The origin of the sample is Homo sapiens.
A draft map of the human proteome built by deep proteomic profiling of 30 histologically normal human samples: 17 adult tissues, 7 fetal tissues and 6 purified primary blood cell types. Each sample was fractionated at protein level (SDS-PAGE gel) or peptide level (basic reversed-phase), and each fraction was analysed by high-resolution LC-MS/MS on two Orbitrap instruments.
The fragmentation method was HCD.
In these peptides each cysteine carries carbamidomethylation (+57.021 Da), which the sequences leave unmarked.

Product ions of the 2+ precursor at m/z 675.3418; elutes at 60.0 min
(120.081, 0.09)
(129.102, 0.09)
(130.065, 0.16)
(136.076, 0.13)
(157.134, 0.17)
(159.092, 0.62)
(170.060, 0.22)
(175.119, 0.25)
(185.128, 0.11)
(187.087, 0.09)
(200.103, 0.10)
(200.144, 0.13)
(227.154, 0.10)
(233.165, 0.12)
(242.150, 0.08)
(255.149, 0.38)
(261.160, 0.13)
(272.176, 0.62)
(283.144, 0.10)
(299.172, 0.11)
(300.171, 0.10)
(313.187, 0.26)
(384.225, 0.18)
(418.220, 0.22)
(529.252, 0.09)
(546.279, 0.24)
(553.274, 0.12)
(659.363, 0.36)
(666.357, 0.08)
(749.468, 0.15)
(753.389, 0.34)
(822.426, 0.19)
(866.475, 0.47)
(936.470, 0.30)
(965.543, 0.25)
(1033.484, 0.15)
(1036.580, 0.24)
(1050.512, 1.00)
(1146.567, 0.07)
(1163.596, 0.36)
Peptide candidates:
* WLNNYLQGWR (prob. 0.99)
Chemical formula: C64H88N18O15 | Calculated monoisotopic mass: 1348.6677 Da | Precursor error: +1.0 ppm | Precursor neutral mass: 1348.669 Da | Order not shown by the fragments: G8-W9
Ion assignments: immonium Y at 136.076 | immonium W at 159.092 | y1 at 175.119 | int(LQ) at 242.150 | a2 at 272.176 | int(LQG) at 299.172 | b2 at 300.171 | y3 at 418.220 | y4-NH3 at 529.252 | y4 at 546.279 | y5 at 659.363 | y6 at 822.426 | y7 at 936.470 | y8-NH3 at 1033.484 | y8 at 1050.512 | y9-NH3 at 1146.567 | y9 at 1163.596